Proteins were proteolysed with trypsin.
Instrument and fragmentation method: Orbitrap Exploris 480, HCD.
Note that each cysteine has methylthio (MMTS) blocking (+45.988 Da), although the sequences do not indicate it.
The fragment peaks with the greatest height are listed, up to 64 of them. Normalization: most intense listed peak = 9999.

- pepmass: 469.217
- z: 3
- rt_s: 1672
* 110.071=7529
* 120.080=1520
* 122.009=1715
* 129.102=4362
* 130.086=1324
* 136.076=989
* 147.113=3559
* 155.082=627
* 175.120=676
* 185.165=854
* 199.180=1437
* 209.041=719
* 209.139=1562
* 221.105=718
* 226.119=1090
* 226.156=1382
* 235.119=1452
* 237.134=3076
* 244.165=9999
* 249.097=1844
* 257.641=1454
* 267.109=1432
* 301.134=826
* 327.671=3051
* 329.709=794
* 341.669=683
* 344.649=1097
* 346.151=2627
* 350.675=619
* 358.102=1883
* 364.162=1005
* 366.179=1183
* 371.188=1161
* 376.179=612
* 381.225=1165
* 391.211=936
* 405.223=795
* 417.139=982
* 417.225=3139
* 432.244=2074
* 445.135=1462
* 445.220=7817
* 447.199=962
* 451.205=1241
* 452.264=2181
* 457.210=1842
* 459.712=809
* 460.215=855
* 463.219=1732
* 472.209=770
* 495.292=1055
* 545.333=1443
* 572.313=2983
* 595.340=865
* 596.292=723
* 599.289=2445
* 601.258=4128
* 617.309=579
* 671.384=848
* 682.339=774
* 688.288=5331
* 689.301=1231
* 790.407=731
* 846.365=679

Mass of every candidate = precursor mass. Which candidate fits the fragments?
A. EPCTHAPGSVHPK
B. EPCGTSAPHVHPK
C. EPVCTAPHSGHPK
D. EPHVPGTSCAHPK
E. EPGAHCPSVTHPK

Which one? D, EPHVPGTSCAHPK. b and y ions matched in the spectrum: 3 for A, 3 for B, 3 for C, 12 for D and 3 for E.

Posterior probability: 98%
Interpreted peaks:
y1 +K 147.113
y2 +P 244.165
y3 +H 381.225
y4 +A 452.264
y5 +C 601.258
y5++ 301.134
y6 +S 688.288
y6++ 344.649
y8 +GT 846.365
y9++ +P 472.209
b3 +EPH 364.162
b6 +VPG 617.309
y1-H2O 129.102
y1-NH3 130.086
y2-H2O 226.156
b3-H2O 346.151
b4-H2O 445.220
b6-H2O 599.289
b7-H2O++ 350.675
precursor-H2O+++ 463.219
PG internal 155.082
HV-CO internal 209.139
PH internal 235.119
HV internal 237.134
CAH internal 358.102
HVPG internal 391.211
SCAH internal 445.135
imm H 110.071